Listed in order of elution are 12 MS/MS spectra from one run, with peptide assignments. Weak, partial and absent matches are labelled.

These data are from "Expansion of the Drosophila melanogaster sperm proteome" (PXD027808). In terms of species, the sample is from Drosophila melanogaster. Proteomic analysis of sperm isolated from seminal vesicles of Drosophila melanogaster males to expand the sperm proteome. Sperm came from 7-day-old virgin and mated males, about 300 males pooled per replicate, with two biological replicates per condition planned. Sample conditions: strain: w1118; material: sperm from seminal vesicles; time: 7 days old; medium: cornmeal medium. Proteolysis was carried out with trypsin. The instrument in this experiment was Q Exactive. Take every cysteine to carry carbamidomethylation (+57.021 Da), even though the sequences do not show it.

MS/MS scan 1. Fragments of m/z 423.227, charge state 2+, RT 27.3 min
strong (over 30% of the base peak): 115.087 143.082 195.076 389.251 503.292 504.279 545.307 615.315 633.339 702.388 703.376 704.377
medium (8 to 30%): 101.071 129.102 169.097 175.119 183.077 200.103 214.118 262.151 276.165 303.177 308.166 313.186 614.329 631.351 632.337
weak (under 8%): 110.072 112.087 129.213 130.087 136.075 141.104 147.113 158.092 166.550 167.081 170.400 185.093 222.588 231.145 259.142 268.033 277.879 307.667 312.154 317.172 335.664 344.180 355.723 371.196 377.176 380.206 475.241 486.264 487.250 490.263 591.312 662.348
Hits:
  AAAQN[Deamidated]LTR (98%)
Mods: deamidation on N5
Elemental formula: C34H60N12O13
Monoisotopic mass: 844.4403 Da
Bond coverage: 6 of 7
Measured neutral mass: 844.439 Da
Stretches of unproven order: none
Ion assignments: 101.071: Q immonium; 112.087: R-NH3 immonium; 115.087: a2; 143.082: b2; 158.092: y1-NH3; 175.119: y1; 200.103: int. AQ; 214.118: b3; 259.142: y2-NH3; 276.165: y2; 307.667: y5-H2O²⁺; 389.251: y3; 486.264: y4-H2O; 487.250: y4-NH3; 504.279: y4; 614.329: y5-H2O; 615.315: y5-NH3; 632.337: y5; 703.376: y6

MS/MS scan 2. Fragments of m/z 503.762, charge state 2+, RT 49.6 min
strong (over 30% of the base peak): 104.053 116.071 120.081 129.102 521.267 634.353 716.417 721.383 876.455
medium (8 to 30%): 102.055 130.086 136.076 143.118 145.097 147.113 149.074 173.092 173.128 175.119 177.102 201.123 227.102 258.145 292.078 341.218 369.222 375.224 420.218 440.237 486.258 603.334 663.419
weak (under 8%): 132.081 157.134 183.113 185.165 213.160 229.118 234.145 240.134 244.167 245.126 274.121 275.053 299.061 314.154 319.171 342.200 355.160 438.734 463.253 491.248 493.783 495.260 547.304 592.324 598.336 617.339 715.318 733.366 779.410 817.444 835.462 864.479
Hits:
  N[Deamidated]GISLTTGSR (95%)
Mods: deamidation on N1
Elemental formula: C40H71N13O17
Monoisotopic mass: 1005.5091 Da
Bond coverage: 6 of 9
Measured neutral mass: 1005.509 Da
Stretches of unproven order: N1-I3, G8-S9
Ion assignments: 175.119: y1; 245.126: y2-NH3; 258.145: a3; 319.171: y3; 355.160: b4-H2O; 420.218: y4; 486.258: b5; 521.267: y5; 634.353: y6; 721.383: y7; 817.444: y8-NH3

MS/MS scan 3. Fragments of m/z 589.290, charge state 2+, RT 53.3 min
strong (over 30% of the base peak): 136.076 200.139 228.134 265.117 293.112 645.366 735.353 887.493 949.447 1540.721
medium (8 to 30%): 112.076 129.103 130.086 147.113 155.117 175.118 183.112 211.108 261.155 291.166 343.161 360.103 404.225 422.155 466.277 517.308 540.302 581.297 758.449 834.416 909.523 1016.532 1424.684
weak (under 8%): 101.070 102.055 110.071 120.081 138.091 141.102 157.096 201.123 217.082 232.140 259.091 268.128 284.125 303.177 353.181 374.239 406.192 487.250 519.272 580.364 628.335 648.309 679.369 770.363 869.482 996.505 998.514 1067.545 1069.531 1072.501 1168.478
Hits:
  NLDVSELDGSK isolated at M+1 (99%)
Mods: none
Elemental formula: C48H81N13O21
Monoisotopic mass: 1175.5670 Da
Bond coverage: 7 of 10
Measured neutral mass: 1176.565 Da (M+1 peak)
Stretches of unproven order: N1-L2, S5-E6, G9-S10
Ion assignments: 102.055: E immonium; 129.103: y1-H2O; 130.086: y1-NH3; 147.113: y1; 200.139: a2; 211.108: b2-NH3; 228.134: b2; 291.166: y3; 343.161: b3; 406.192: y4; 519.272: y5; 735.353: y7; 834.416: y8; 949.447: y9

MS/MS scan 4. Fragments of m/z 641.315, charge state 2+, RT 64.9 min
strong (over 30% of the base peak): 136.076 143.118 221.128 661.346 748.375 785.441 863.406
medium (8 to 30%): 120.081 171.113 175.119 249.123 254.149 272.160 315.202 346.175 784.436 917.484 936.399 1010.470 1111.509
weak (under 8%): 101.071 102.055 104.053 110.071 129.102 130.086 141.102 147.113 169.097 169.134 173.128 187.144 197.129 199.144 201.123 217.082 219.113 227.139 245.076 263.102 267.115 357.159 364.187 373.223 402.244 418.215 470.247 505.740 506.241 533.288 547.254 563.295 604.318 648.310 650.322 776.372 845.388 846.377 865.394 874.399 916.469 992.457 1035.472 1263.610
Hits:
  GITFN[Deamidated]SGAMNLR (99%)
Mods: deamidation on N5
Elemental formula: C54H88N16O18S
Monoisotopic mass: 1280.6183 Da
Bond coverage: 9 of 11
Measured neutral mass: 1280.615 Da
Stretches of unproven order: G1-I2, N10-L11
Ion assignments: 104.053: M immonium; 120.081: F immonium; 143.118: a2; 171.113: b2; 175.119: y1; 221.128: int. TF-CO; 249.123: int. TF; 254.149: b3-H2O; 263.102: int. FN[Deamidated]; 272.160: b3; 402.244: y3; 505.740: y9²⁺; 533.288: y4; 547.254: y10-H2O²⁺; 604.318: y5; 661.346: y6; 748.375: y7; 845.388: y8-H2O; 846.377: y8-NH3; 863.406: y8; 992.457: y9-H2O; 1010.470: y9; 1111.509: y10

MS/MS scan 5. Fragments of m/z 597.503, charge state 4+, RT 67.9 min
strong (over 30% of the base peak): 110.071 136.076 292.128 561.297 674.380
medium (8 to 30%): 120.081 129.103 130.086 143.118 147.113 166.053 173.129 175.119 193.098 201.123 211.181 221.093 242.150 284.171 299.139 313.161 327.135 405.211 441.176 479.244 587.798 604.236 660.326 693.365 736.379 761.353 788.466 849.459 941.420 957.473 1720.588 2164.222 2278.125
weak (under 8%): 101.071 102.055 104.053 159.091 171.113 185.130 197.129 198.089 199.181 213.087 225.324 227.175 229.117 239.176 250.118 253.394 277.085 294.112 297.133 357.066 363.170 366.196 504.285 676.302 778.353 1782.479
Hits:
  YYNYM[Oxidation]N[Deamidated]GIICHYEMAYHK (85%)
Mods: oxidation on M5 and deamidation on N6
Elemental formula: C108H147N25O31S3
Monoisotopic mass: 2385.9857 Da
Bond coverage: 9 of 17
Measured neutral mass: 2385.983 Da
Stretches of unproven order: M5-N6, G7-I8, I9-H11, E13-Y16
Ion assignments: 102.055: E immonium; 104.053: M immonium; 110.071: H immonium; 129.103: y1-H2O; 130.086: y1-NH3; 136.076: Y immonium; 147.113: y1; 284.171: y2; 299.139: a2; 327.135: b2; 441.176: b3; 604.236: b4; 676.302: y10²⁺; 761.353: y12²⁺; 778.353: y6; 941.420: y7

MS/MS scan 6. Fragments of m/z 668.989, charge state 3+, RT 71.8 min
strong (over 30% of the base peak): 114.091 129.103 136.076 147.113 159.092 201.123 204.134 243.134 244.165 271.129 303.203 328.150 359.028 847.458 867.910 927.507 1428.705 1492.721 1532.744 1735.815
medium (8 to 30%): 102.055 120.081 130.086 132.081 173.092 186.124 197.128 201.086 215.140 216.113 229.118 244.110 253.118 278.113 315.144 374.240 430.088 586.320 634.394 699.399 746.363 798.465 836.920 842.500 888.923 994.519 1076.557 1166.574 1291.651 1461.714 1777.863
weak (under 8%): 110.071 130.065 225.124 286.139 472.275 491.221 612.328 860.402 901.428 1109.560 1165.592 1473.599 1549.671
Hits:
  [Acetyl]-VEGWAESQSM[Oxidation]HAFLAVGK (85%)
Mods: acetylation on the N-terminus and oxidation on M10
Elemental formula: C89H133N23O28S
Monoisotopic mass: 2003.9411 Da
Bond coverage: 12 of 17
Measured neutral mass: 2003.945 Da
Stretches of unproven order: V1-E2, A5-E6, S7-Q8, S9-M10, H11-A12
Ion assignments: 102.055: E immonium; 110.071: H immonium; 114.091: a1; 120.081: F immonium; 129.103: y1-H2O; 130.086: y1-NH3; 147.113: y1; 159.092: W immonium; 173.092: int. AE-CO; 186.124: y2-H2O; 201.086: int. AE; 204.134: y2; 216.113: int. GW-CO; 243.134: a2; 244.110: int. GW; 244.165: y5²⁺; 253.118: b2-H2O; 271.129: b2; 303.203: y3; 315.144: int. GWA; 328.150: b3; 374.240: y4; 634.394: y6; 746.363: y14²⁺; 842.500: y8; 867.910: y16²⁺; 901.428: b16²⁺; 1076.557: y10; 1291.651: y12

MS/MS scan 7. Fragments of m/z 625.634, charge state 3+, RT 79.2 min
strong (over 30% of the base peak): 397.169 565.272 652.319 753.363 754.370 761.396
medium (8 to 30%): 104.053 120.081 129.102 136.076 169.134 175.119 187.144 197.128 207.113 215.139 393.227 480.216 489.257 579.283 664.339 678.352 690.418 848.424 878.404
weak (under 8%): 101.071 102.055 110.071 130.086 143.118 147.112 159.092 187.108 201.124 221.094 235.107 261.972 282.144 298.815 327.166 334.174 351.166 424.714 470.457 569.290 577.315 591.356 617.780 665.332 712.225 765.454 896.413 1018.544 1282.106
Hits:
  N[Deamidated]NLHVVMSMSPVGDAFR (65%)
  NN[Deamidated]LHVVMSMSPVGDAFR (30%)
Measured neutral mass: 1873.880 Da
Ion assignments, assuming the first: 104.053: M immonium; 110.071: H immonium; 120.081: F immonium; 169.134: int. PV-CO; 175.119: y1; 197.128: int. PV; 393.227: y3; 424.714: y8²⁺; 480.216: b4; 565.272: y5; 579.283: b5; 664.339: y6; 678.352: b6; 761.396: y7; 848.424: y8; 878.404: b8-H2O; 896.413: b8

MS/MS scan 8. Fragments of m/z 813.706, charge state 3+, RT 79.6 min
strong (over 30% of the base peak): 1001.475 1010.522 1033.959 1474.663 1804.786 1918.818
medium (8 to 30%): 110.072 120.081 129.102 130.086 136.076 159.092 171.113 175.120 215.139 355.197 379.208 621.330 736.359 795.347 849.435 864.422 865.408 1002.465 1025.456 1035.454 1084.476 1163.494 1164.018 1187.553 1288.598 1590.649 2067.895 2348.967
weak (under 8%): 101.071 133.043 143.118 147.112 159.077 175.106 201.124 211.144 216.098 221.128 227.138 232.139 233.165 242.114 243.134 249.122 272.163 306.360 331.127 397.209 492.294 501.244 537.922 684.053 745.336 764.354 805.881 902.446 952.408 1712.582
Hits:
  IGTTFN[Deamidated]SQDWTWHQDEIFGR (85%)
  IGTTFNSQ[Deamidated]DWTWHQDEIFGR (5%)
Mods: deamidation on N6
Elemental formula: C110H151N29O35
Monoisotopic mass: 2438.0927 Da
Bond coverage: 17 of 19
Measured neutral mass: 2438.096 Da
Stretches of unproven order: F5-N6, S7-Q8
Ion assignments, assuming the first: 101.071: Q immonium; 110.072: H immonium; 120.081: F immonium; 143.118: a2; 159.077: int. GT; 159.092: W immonium; 171.113: b2; 175.120: y1; 215.139: int. EI-CO; 216.098: int. SQ; 221.128: int. TF-CO; 232.139: y2; 243.134: int. EI; 249.122: int. TF; 272.163: b3; 355.197: b4-H2O; 379.208: y3; 492.294: y4; 501.244: y8²⁺; 621.330: y5; 736.359: y6; 795.347: y12²⁺; 864.422: y7; 1001.475: y8; 1025.456: y16-NH3²⁺; 1033.959: y16²⁺; 1084.476: y17²⁺; 1163.494: y19²⁺; 1187.553: y9; 1288.598: y10; 1474.663: y11; 1804.786: y14

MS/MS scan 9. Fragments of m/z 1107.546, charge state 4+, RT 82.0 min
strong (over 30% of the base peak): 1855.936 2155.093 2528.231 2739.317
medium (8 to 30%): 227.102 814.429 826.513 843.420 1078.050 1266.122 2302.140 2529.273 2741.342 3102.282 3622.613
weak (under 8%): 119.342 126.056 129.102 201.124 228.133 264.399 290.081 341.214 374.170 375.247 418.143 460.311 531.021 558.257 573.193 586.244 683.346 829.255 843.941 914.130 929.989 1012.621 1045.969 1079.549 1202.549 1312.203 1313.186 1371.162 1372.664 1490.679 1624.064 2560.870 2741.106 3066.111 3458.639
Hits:
  INLKPFISVCEQQEPDPEFPTTPMPNPEEGKTSLDLSIK isolated at M+1 (60%)
  INLKPFISVCEQQ[Deamidated]EPDPEFPTTPMPNPEEGKTSLDLSIK (15%)
  INLKPFISVCEQ[Deamidated]QEPDPEFPTTPMPNPEEGKTSLDLSIK (15%)
Measured neutral mass: 4426.155 Da (M+1 peak)
Ion assignments, assuming the first: 129.102: y1-H2O; 201.124: int. IS; 227.102: int. EP; 228.133: b2; 290.081: int. CE; 341.214: b3; 374.170: int. PEF; 460.311: y4; 814.429: y15²⁺; 826.513: b7; 843.420: y23³⁺; 843.941: b14²⁺; 914.130: y25³⁺; 1012.621: b9; 1078.050: y20²⁺; 1855.936: y17; 2155.093: y20; 2302.140: y21; 2528.231: y23

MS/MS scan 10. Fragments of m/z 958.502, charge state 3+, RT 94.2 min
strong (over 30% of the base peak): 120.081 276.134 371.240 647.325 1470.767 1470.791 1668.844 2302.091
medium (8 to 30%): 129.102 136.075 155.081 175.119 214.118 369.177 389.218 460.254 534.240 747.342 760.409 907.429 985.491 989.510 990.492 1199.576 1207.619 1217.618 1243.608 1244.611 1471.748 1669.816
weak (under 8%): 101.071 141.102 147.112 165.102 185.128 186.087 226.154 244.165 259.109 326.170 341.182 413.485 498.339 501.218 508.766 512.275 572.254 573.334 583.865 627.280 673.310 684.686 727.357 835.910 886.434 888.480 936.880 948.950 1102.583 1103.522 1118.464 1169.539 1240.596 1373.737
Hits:
  FQLAITTEGMIPDIVSHLSSENTELK (90%)
Mods: none
Elemental formula: C126H205N31O43S
Monoisotopic mass: 2872.4528 Da
Bond coverage: 9 of 25
Measured neutral mass: 2872.484 Da
Stretches of unproven order: F1-Q2, T6-E8, G9-I11, P12-V15, S16-L18, S19-L25
Ion assignments: 101.071: Q immonium; 120.081: F immonium; 129.102: y1-H2O; 147.112: y1; 259.109: b2-NH3; 276.134: b2; 326.170: int. IPD; 389.218: b3; 460.254: b4; 573.334: b5; 907.429: y8; 985.491: y18²⁺; 1207.619: y22²⁺; 1244.611: y11; 1668.844: y15

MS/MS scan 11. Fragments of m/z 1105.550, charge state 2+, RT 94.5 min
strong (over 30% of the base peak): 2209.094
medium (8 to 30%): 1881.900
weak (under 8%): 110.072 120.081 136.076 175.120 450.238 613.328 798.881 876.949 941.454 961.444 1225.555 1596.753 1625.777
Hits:
  VIDERPPNVIDFFEEFSR isolated at M+1 (90%)
Mods: none
Elemental formula: C101H149N25O31
Monoisotopic mass: 2208.0851 Da
Bond coverage: 5 of 17
Measured neutral mass: 2209.085 Da (M+1 peak)
Stretches of unproven order: V1-D3, P6-D11, F12-S17
Ion assignments: 120.081: F immonium; 175.120: y1; 613.328: b5; 798.881: y13²⁺; 876.949: y14²⁺; 941.454: y15²⁺; 961.444: y7; 1596.753: y13; 1881.900: y15; 2209.094: precursor

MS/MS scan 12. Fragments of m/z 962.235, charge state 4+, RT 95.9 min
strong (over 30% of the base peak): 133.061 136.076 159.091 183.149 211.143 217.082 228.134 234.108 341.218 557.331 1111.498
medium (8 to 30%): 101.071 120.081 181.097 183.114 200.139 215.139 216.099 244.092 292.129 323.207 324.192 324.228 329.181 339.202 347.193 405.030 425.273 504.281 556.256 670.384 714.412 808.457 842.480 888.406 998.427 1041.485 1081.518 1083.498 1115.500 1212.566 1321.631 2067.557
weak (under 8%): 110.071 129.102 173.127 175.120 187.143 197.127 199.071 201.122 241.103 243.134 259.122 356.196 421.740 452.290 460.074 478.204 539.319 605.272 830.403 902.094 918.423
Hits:
  QVIYPIQLNSSIEWYQNTPPAEHSYSELPLLTN isolated at M+1 (75%)
  QVIYPIQLN[Deamidated]SSIEWYQNTPPAEHSYSELPLLTN (5%)
Measured neutral mass: 3844.911 Da (M+1 peak)
Ion assignments, assuming the first: 101.071: a1; 110.071: H immonium; 133.061: y1; 136.076: Y immonium; 159.091: W immonium; 173.127: int. SI-CO; 183.114: int. SI-H2O; 183.149: int. PI-CO; 187.143: int. LT-CO; 197.127: int. LT-H2O; 200.139: a2; 201.122: int. SI; 211.143: int. PI; 215.139: int. LT; 216.099: y2-H2O; 217.082: y2-NH3; 228.134: b2; 234.108: y2; 243.134: int. IE; 292.129: int. YQ; 323.207: b3-H2O; 324.192: b3-NH3; 324.228: int. LPL; 329.181: y3-H2O; 339.202: int. PIQ; 341.218: b3; 347.193: y3; 356.196: int. QLN; 425.273: int. PLLT; 452.290: int. PIQL; 504.281: b4; 539.319: y5-H2O; 557.331: y5; 714.412: b6; 842.480: b7